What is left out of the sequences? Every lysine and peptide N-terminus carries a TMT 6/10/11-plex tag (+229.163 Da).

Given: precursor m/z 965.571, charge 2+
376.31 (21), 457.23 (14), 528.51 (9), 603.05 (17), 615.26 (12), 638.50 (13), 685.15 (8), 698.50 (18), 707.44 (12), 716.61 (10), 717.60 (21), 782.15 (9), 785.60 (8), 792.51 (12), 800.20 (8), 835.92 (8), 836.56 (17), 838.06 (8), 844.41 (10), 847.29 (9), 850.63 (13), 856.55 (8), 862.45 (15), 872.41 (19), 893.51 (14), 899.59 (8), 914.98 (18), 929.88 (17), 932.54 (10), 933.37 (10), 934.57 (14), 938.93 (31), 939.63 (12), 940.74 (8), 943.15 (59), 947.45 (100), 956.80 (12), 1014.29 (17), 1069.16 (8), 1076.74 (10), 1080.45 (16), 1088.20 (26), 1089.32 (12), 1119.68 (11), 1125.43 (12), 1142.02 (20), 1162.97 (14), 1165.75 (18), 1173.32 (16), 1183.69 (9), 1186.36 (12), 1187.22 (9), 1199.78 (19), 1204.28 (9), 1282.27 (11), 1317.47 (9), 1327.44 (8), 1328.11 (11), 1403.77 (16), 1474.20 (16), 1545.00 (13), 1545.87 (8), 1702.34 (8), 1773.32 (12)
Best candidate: GVAASEQTLIQVQK (99%)
Modifications: only the fixed ones; Formula: C79[13C]8H150N20[15N]2O26; Calculated mass: 1929.1301 Da; Intensity explained: 17%; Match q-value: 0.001; Order taken from the database: G1-V2, E6-Q7, T8-L9, V12-Q13
Ion assignments:
* 376.31 = y1
* 457.23 = b3
* 528.51 = b4
* 615.26 = b5
* 844.41 = y5
* 872.41 = b7
* 939.63 = y6-18
* 940.74 = y6-18 13C
* 956.80 = p-18(2+)
* 1199.78 = b10
* 1327.44 = b11
* 1545.00 = y12
* 1545.87 = y12 13C

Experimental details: The protease here was trypsin. Acquired on Orbitrap Fusion Lumos with CID. Fragment m/z values are accurate only to about 0.5.